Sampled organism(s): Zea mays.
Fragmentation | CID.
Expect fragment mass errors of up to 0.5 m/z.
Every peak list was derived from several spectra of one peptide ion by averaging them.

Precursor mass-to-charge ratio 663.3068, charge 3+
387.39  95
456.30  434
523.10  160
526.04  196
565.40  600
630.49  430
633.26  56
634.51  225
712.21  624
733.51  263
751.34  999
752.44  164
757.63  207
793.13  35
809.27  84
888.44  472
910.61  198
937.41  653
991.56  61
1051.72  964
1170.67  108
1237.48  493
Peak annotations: y4 565.40 | y5 751.34 | y6 937.41 | b4 630.49 | b6 888.44 | b7 1051.72 | b7²⁺ 526.04 | b8 1237.48 | b9²⁺ 712.21 | y3-H2O 387.39 | y5-H2O 733.51 | y5 13C 752.44
Candidates:
1. [+229.1629]-GETLEEYWWC[+57.0215]TER, probable, 90%
Calculated mass: 1986.8985 Da
Intensity explained: 79%
Backbone bonds with an ion: 5 of 12